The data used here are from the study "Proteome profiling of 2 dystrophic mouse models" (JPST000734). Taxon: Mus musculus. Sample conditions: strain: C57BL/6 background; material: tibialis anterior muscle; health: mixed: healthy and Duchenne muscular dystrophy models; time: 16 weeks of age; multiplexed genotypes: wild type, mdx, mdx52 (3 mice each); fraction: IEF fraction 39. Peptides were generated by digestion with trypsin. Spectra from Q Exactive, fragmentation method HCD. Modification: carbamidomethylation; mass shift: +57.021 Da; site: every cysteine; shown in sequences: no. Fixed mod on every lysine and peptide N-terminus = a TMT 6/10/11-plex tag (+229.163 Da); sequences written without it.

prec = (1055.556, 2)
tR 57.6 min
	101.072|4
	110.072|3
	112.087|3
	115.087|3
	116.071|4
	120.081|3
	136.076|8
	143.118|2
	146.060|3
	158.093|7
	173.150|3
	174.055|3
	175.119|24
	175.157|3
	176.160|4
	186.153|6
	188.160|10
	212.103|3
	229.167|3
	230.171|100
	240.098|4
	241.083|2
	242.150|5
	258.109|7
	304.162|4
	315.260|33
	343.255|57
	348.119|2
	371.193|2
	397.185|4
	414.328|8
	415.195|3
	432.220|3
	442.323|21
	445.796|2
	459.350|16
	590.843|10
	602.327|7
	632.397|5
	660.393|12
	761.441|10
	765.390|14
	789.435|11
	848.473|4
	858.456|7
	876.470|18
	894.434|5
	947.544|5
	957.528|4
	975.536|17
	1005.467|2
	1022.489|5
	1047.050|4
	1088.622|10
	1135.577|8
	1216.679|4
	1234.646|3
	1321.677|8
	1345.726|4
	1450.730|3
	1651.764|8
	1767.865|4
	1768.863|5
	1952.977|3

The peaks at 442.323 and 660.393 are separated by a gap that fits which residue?
The difference is 218.070, which corresponds to tryptophan (W) with dioxidation, residue mass 218.069.

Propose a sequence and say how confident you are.
- LVW[+31.9898]ESVLQEYGLQER	fairly confident, 90%

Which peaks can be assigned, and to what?
imm(Q) = 101.072; imm(R-NH3) = 112.087; imm(Y) = 136.076; y1-NH3 = 158.093; y1 = 175.119; whole tag = 230.171; int(QE-H2O) = 240.098; int(LQ) = 242.150; int(QE) = 258.109; y2 = 304.162; a1 = 315.260; b1 = 343.255; int(W[+31.9898]E) = 348.119; int(LQE) = 371.193; a2 = 414.328; y3-NH3 = 415.195; y3 = 432.220; b2 = 442.323; y5 = 602.327; a3 = 632.397; b3 = 660.393; a4 = 761.441; y6 = 765.390; b4 = 789.435; a5 = 848.473; b5-H2O = 858.456; b5 = 876.470; y7 = 894.434; a6 = 947.544; b6-H2O = 957.528; b6 = 975.536; y8-NH3 = 1005.467; y8 = 1022.489; parent-NH3++ = 1047.050; b7 = 1088.622; y9 = 1135.577; b8 = 1216.679; y10 = 1234.646; y11 = 1321.677; b9 = 1345.726; y12 = 1450.730; y13-NH3 = 1651.764; y14 = 1767.865; y14 isotope = 1768.863